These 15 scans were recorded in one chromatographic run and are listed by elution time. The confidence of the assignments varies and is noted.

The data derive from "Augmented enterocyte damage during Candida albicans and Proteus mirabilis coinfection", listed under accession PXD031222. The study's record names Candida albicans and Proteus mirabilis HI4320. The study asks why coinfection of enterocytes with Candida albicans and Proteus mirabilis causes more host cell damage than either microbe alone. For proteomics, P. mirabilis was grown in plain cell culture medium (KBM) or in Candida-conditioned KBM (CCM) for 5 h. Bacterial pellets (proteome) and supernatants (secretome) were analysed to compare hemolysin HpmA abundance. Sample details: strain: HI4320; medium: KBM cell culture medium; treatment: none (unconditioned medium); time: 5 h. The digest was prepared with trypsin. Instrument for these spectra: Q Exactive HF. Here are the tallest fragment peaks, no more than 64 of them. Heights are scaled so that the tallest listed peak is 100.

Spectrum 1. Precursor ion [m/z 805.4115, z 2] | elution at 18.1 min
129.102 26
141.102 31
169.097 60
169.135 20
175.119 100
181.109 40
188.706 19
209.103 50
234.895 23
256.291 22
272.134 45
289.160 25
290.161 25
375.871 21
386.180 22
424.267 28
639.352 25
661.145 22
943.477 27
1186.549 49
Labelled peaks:
mz,ion
175.119,y1
169.097,b2
1186.549,y11
272.134,y2-17
141.102,a2
424.267,b4
943.477,y9
289.160,y2
386.180,y3-17
Proposed sequence: APVRNEANNGLANNR
How sure: 0.90
Next best: none found
Molecular formula: C64H108N26O23
Monoisotopic mass: 1608.8081 Da
Intensity explained: 57%
Bonds covered: 5 of 14
Protein: Peptidyl-prolyl cis-trans isomerase (ppiB, B4F1M7)

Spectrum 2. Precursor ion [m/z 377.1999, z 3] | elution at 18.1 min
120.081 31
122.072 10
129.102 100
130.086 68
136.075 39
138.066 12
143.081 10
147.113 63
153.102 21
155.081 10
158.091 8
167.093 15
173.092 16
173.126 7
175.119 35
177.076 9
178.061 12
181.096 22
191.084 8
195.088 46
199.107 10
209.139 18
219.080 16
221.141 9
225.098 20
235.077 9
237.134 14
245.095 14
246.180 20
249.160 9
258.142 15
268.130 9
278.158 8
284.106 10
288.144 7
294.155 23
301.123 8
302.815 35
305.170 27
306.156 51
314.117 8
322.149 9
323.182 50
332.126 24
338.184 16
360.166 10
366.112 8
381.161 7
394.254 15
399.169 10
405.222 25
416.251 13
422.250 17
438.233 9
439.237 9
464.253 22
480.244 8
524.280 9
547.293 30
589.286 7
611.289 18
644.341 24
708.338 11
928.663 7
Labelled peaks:
mz,ion
129.102,y1-18
130.086,y1-17
147.113,y1
306.156,b3-17
323.182,b3
547.293,y5-64
305.170,b3-18
405.222,b4-17
644.341,y6-64
332.126,int PM(+15.99)S
294.155,int GHV
464.253,y4
246.180,y2
611.289,y5
422.250,b4
394.254,a4
708.338,y6
366.112,int M(+15.99)SM
314.117,int PM(+15.99)S-18
Proposed sequence: KGHVPM(+15.99)SMVK
How sure: 0.80
Next best: KGHVPMSM(+15.99)VK (confidence 0.15)
The fragments leave the site open.
Protein: Trigger factor (tig, B4EU52)

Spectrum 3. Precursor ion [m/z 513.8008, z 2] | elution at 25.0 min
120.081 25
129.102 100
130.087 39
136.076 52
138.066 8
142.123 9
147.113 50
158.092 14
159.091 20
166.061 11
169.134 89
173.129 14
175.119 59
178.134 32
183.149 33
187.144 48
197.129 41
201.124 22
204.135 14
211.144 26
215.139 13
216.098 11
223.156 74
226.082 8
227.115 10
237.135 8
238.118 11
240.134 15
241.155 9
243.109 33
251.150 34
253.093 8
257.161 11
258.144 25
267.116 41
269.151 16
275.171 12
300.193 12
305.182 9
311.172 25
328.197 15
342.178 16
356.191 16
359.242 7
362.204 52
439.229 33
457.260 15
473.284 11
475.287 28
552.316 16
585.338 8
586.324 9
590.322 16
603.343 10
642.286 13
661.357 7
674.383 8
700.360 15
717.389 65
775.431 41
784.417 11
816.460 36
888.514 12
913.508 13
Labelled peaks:
mz,ion
129.102,y1-18
717.389,y6
362.204,y3
147.113,y1
130.087,y1-17
816.460,y7
439.229,int PVNQ
183.149,a2
475.287,y4
211.144,b2
258.144,y2-17
311.172,int PVN
342.178,int VNQ
552.316,b5
356.191,int NQI
700.360,y6-17
457.260,y8^2
913.508,y8
275.171,y2
257.161,y2-18
603.343,y5
586.324,y5-17
585.338,y5-18
Proposed sequence: LPVNQISQK
How sure: 0.99
Next best: none found
Molecular formula: C45H79N13O14
Monoisotopic mass: 1025.5869 Da
Intensity explained: 42%
Bonds covered: 8 of 8
Protein: Peptidoglycan D,D-transpeptidase FtsI (ftsI, B4F117)

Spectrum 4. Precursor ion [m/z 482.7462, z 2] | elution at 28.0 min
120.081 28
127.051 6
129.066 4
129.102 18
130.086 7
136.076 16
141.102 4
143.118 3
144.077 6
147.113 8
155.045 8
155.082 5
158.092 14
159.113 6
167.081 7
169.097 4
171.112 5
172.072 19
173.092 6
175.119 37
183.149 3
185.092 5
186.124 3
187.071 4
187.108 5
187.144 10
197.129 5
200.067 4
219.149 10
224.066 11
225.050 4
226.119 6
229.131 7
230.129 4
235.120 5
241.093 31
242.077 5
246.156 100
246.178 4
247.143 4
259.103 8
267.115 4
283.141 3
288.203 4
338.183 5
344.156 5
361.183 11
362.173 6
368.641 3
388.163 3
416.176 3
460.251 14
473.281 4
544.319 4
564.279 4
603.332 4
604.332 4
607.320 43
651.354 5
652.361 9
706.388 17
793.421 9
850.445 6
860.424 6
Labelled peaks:
mz,ion
246.156,y2
607.320,y5
175.119,y1
241.093,b3-18
120.081,Imm-F
172.072,b2
706.388,y6
158.092,y1-17
460.251,y4
361.183,y3
219.149,int VF-28
793.421,y7
259.103,b3
155.045,b2-17
229.131,y2-17
362.173,int FVD
144.077,a2
159.113,int SV-28
850.445,y8
344.156,y3-17
187.108,int SV
242.077,b3-17
247.143,int VF
187.071,int DA
169.097,int SV-18
Proposed sequence: NGSVFVDAR
How sure: 0.99
Next best: none found
Molecular formula: C41H65N13O14
Monoisotopic mass: 963.4774 Da
Intensity explained: 65%
Bonds covered: 8 of 8
Protein: UDP-N-acetylglucosamine 1-carboxyvinyltransferase (murA, B4EXL1)

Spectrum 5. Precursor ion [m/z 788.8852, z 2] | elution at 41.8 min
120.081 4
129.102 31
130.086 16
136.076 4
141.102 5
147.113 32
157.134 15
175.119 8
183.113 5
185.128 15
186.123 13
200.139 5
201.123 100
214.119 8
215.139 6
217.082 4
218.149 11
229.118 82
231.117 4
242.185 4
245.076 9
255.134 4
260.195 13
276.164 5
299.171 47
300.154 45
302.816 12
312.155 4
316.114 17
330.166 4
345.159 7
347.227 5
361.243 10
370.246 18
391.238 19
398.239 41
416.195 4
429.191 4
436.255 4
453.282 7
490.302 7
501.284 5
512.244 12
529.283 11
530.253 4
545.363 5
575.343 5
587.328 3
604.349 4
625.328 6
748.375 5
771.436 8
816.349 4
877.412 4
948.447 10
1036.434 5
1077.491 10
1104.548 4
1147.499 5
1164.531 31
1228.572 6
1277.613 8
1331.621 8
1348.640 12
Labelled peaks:
mz,ion
201.123,a2
229.118,b2
300.154,b3
147.113,y1
1164.531,y10
129.102,y1-18
130.086,y1-17
185.128,int IA
157.134,int IA-28
1348.640,y12
218.149,y2
948.447,y8
1077.491,y9
1331.621,y12-17
1277.613,y11
1228.572,b11
200.139,y2-18
1147.499,y10-17
748.375,y6
530.253,y9-18^2
217.082,int SE
312.155,int LSE-18
330.166,int LSE
877.412,y7
Proposed sequence: DIALSEAERENMAK
How sure: 0.99
Next best: none found
Molecular formula: C64H109N19O25S
Monoisotopic mass: 1575.7563 Da
Intensity explained: 56%
Bonds covered: 10 of 13
Protein: Chromosome partition protein (mukB, B4ET39)

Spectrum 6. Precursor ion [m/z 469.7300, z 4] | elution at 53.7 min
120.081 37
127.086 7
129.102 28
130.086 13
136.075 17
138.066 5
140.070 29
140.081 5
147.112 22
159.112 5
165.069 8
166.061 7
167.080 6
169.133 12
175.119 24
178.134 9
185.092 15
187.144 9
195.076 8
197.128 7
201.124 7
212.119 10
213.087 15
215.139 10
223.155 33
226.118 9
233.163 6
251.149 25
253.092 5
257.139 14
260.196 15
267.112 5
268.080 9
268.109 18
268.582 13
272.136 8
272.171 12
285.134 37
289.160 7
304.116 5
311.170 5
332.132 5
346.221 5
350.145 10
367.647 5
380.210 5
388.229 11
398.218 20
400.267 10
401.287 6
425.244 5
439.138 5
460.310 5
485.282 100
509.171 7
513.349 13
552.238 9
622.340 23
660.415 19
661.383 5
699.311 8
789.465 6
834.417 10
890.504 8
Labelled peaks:
mz,ion
485.282,y4
120.081,Imm-F
175.119,y1
622.340,y5
398.218,int IFH
213.087,b2-18
388.229,y3
834.417,y7
350.145,int PDH
272.136,y2-17
289.160,y2
311.170,int PVN
Proposed sequence: ETIFHIEGDPDHPVNR
How sure: 0.90
Next best: none found
Molecular formula: C82H122N24O27
Monoisotopic mass: 1874.8911 Da
Intensity explained: 32%
Bonds covered: 6 of 15
Protein: Formate dehydrogenase-O, major subunit (fdoG, B4F0S4)
Probably mixed in: M(+15.99)QGSVTEFLKPR/3 at m/z 470.25, with y2 272.171, y3 400.267, y4 513.349, y5 660.415, y6 789.465, y7 890.504

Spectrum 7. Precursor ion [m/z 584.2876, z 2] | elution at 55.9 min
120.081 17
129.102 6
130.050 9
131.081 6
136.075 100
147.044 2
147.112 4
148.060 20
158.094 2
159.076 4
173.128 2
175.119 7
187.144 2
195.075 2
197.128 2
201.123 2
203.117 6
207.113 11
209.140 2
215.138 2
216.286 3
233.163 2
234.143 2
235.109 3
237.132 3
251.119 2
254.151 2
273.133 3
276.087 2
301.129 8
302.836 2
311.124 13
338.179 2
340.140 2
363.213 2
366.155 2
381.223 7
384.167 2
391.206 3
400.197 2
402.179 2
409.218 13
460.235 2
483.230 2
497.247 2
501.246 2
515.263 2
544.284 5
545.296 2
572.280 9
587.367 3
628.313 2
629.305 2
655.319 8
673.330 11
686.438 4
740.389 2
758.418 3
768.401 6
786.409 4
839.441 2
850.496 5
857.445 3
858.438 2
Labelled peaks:
mz,ion
136.075,Imm-Y
148.060,y1
311.124,y2
409.218,b4
673.330,b6
572.280,b5
130.050,y1-18
655.319,b6-18
301.129,int HY
381.223,a4
768.401,b7-18
544.284,a5
786.409,b7
857.445,b8
273.133,int HY-28
758.418,a7
237.132,int VH
391.206,b4-18
402.179,int HYT
209.140,int VH-28
187.144,int TI-28
173.128,int TV-28
201.123,int TV
384.167,int HYT-18
215.138,int TI
197.128,int TI-18
839.441,b8-18
338.179,int TVH
254.151,b3-18
501.246,int TVHY
515.263,int HYTI
400.197,int VHY
Proposed sequence: ATVHYTIAYE
How sure: 0.99
Next best: none found
Molecular formula: C54H78N12O17
Monoisotopic mass: 1166.5608 Da
Intensity explained: 69%
Bonds covered: 6 of 9
Protein: Major fimbrial subunit (uca, B4EV68)

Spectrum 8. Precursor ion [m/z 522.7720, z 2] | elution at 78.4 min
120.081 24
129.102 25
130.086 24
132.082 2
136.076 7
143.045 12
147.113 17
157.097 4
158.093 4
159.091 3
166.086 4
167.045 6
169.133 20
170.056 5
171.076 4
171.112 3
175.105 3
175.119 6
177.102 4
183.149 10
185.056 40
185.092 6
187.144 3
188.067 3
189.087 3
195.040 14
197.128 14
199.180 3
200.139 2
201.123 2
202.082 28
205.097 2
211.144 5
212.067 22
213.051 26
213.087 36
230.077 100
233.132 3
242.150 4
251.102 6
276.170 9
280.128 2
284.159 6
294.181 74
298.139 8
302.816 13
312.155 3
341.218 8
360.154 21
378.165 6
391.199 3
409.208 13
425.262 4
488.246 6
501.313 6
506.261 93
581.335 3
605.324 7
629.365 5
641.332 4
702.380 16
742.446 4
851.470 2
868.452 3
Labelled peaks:
mz,ion
230.077,b2
506.261,y4
294.181,y2
213.087,int PD
202.082,a2
213.051,b2-17
129.102,y1-18
130.086,y1-17
120.081,Imm-F
212.067,b2-18
360.154,int PDF
169.133,int PV-28
147.113,y1
702.380,y6
197.128,int PV
409.208,y3
183.149,int IP-28
276.170,y2-18
605.324,y5
488.246,y4-18
185.092,int PD-28
211.144,int IP
391.199,y3-18
312.155,int VPD
Proposed sequence: DNIPVPDFK
How sure: 0.99
Next best: none found
Molecular formula: C48H73N11O15
Monoisotopic mass: 1043.5288 Da
Intensity explained: 73%
Bonds covered: 7 of 8
Protein: 7-cyano-7-deazaguanine synthase (queC, B4EU60)

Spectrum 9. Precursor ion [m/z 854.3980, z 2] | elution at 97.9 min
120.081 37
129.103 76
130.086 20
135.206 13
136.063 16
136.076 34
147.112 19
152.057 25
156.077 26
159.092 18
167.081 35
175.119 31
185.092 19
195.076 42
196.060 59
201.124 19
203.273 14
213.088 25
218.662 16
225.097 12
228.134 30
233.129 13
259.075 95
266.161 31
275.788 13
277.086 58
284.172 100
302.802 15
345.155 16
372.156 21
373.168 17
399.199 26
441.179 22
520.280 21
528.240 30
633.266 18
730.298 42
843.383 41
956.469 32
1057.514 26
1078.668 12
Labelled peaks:
mz,ion
284.172,y2
259.075,b2-18
129.103,y1-18
277.086,b2
730.298,y6
843.383,y7
120.081,Imm-F
956.469,y8
266.161,y2-18
228.134,int LN
528.240,y4
399.199,y3
1057.514,y9
213.088,b2-64
372.156,b3-18
130.086,y1-17
147.112,y1
201.124,int LS
633.266,b5-18
Proposed sequence: EM(+15.99)LNFTLLSDEDHK
How sure: 0.99
Next best: none found
Molecular formula: C73H114N18O27S
Monoisotopic mass: 1706.7822 Da
Intensity explained: 60%
Bonds covered: 9 of 13
Protein: thioredoxin-dependent peroxiredoxin (bcp, B4EY80)

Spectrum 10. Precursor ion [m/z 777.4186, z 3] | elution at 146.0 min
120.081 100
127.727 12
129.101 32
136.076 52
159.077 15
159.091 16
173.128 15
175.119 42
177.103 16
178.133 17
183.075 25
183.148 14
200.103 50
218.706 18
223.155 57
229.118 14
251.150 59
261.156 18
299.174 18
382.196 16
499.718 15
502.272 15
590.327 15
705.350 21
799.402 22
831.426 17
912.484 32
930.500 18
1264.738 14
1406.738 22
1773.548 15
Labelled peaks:
mz,ion
120.081,Imm-F
251.150,b2
223.155,a2
175.119,y1
912.484,y8
799.402,y7
1406.738,y12
502.272,b9-18^2
229.118,int VE
Proposed sequence: HLVEQFGIPFHLISHEGLTR
How sure: 0.90
Next best: none found
Molecular formula: C108H164N30O28
Monoisotopic mass: 2329.2331 Da
Intensity explained: 45%
Bonds covered: 5 of 19
Protein: Formyltetrahydrofolate deformylase (purU, B4EXS6)

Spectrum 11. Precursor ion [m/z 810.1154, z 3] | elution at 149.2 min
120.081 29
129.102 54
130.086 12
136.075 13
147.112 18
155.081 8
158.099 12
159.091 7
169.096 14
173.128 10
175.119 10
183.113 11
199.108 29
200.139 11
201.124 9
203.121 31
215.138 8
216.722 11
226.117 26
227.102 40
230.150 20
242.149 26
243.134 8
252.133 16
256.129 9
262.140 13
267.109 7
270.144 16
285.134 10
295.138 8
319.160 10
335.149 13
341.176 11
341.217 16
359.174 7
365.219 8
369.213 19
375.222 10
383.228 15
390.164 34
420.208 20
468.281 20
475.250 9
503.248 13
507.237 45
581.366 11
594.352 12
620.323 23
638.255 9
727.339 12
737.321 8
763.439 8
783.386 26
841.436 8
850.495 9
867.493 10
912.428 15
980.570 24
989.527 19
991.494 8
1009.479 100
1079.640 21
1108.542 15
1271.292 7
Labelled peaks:
mz,ion
1009.479,y9
129.102,y1-18
507.237,y5
390.164,int PEY
783.386,y7
980.570,b10
620.323,y6
1079.640,b11
230.150,b2
468.281,int PTGLV
420.208,y4
369.213,int LPTG
147.112,y1
341.217,int VIQ
270.144,int PAT
252.133,int PAT-18
383.228,int PATL
912.428,y8
1108.542,y10
503.248,int PEYL
136.075,Imm-Y
262.140,y2
130.086,y1-17
594.352,b6-18
581.366,int PTGLVI
319.160,y3
867.493,b9
256.129,int PTG
Proposed sequence: TKPATLPTGLVIQVPEYLSTGDK
How sure: 0.99
Next best: none found
Molecular formula: C110H182N26O35
Monoisotopic mass: 2427.3261 Da
Intensity explained: 57%
Bonds covered: 14 of 22
Protein: Elongation factor P-like protein (PMI0835, B4ETA2)

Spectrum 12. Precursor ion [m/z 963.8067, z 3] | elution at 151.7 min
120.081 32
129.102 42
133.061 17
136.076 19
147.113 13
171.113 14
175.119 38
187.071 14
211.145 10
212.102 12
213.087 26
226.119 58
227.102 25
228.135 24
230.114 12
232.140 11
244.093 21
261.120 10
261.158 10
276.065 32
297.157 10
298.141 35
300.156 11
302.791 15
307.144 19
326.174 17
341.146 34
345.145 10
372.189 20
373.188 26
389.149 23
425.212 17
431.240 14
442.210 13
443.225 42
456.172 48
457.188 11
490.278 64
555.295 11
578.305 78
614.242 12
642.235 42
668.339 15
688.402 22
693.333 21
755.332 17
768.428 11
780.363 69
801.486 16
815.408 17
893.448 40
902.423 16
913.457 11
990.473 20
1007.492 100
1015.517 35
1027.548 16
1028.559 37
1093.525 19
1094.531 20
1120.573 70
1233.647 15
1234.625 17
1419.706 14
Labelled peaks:
mz,ion
1007.492,y9
578.305,y5
1120.573,y10
780.363,y7
226.119,int PQ
456.172,int PDQD
443.225,b5
642.235,int PDQDGE
893.448,y8
175.119,y1
1015.517,b10
341.146,int PDQ
120.081,Imm-F
373.188,int PQF
213.087,int PD
228.135,int IN
244.093,b3
693.333,y6
990.473,y9-17
372.189,b4
425.212,b5-18
815.408,b8
668.339,b7
1233.647,y11
187.071,int GE
431.240,y4
300.156,int GEI
297.157,int APQ
211.145,int LP
Proposed sequence: AGDKAPQFSLPDQDGEIINLSDFAGQR
How sure: 0.99
Next best: none found
Molecular formula: C125H193N35O44
Monoisotopic mass: 2888.3941 Da
Intensity explained: 59%
Bonds covered: 15 of 26
Protein: thioredoxin-dependent peroxiredoxin (bcp, B4EY80)

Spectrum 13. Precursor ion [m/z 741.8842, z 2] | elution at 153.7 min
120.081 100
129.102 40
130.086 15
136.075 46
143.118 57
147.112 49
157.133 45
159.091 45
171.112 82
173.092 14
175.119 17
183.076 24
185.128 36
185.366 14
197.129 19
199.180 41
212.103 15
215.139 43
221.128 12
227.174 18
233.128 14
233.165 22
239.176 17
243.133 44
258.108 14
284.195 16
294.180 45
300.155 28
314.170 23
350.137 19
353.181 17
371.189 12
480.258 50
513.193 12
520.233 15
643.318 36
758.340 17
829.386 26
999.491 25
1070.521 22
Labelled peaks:
mz,ion
120.081,Imm-F
171.112,b2
143.118,a2
480.258,y3
147.112,y1
136.075,Imm-Y
157.133,int AI-28
294.180,y2
159.091,Imm-W
243.133,int IE
215.139,int IE-28
129.102,y1-18
185.128,int AI
643.318,y4
300.155,int IAD
829.386,y6
999.491,y8
314.170,int AIE
1070.521,y9
758.340,y5
284.195,b3
130.086,y1-17
258.108,int EAG
371.189,int IEAG
Proposed sequence: VAIEAGIADYWFK
How sure: 0.99
Next best: none found
Molecular formula: C72H103N15O19
Monoisotopic mass: 1481.7555 Da
Intensity explained: 76%
Bonds covered: 10 of 12
Protein: Transketolase (tktA, B4EUH6)

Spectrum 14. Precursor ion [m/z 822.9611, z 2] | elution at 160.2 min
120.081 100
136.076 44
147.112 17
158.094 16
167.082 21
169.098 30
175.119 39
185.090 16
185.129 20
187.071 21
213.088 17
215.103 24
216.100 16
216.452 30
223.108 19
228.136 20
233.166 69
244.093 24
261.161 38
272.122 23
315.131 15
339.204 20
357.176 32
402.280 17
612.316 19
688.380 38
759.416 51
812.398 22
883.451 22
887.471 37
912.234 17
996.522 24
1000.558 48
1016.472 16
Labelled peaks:
mz,ion
120.081,Imm-F
233.166,a2
759.416,y7
1000.558,y9
175.119,y1
261.161,b2
688.380,y6
887.471,y8
169.098,int AP
272.122,int DGV
158.094,y1-17
Proposed sequence: LFLDGVLQAPIMTAR
How sure: 0.90
Next best: none found
Molecular formula: C75H125N19O20S
Monoisotopic mass: 1643.9069 Da
Intensity explained: 50%
Bonds covered: 6 of 14
Protein: Amidohydrolase (PMI0635, B4ESX5)

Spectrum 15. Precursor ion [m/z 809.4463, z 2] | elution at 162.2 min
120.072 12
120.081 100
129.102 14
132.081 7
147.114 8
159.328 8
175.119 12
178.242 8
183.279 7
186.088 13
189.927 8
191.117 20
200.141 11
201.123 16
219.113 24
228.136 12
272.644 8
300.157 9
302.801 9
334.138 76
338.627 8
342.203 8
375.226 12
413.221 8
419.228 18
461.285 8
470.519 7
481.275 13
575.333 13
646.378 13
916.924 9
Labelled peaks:
mz,ion
120.081,Imm-F
334.138,b3
219.113,b2
191.117,a2
201.123,int SL
129.102,y1-18
575.333,y5
186.088,int NA
646.378,y6
375.226,y3
228.136,int IN
200.141,int IN-28
300.157,int ADI
342.203,int DII
147.114,y1
Proposed sequence: FADIINANIASLLDK
How sure: 0.90
Next best: none found
Molecular formula: C73H120N18O23
Monoisotopic mass: 1616.8774 Da
Intensity explained: 70%
Bonds covered: 6 of 14
Protein: Phage shock protein A (pspA, B4EWK6)